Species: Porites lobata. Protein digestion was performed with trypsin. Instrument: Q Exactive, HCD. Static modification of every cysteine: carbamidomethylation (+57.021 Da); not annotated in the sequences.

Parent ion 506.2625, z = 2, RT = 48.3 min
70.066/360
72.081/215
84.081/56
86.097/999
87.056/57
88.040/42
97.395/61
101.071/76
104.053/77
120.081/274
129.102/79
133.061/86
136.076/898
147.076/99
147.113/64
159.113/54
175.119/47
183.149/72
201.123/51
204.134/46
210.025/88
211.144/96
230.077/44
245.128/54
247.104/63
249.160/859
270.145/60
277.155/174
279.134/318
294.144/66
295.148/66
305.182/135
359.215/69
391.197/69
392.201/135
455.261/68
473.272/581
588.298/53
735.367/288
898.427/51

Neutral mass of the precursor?
Computed: 1010.510 Da. Method: (m/z − 1.00728) × 2.

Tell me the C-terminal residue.
Lysine, written K.

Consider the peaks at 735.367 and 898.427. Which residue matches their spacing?
The residue matching the gap of 163.060 is tyrosine (Y), residue mass 163.063.

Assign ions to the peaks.
70.07  immonium P
84.08  immonium K-NH3
86.10  immonium L/I
88.04  immonium D
120.08  immonium F
129.10  y1-H2O
136.08  immonium Y
147.11  y1
204.13  y2
249.16  a2
270.15  int. PAT
277.16  b2
305.18  y3
455.26  y5-H2O
473.27  y5
588.30  y6
735.37  y7
898.43  y8

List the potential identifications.
LYFDPATGK (prob. 99%)

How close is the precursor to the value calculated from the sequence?
A theoretical m/z of 506.2609 puts the error at +3.1 ppm.

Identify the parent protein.
Uncharacterized protein (PLOB_00023659, A0ABN8NMR6), residues 10 to 18.

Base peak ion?
For m/z 86.097, the assignment is immonium L/I: the immonium ion of leucine or isoleucine.

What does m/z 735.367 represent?
Ion: y7. m/z: 735.367. Corresponds to the last 7 residues (FDPATGK), charge 1+.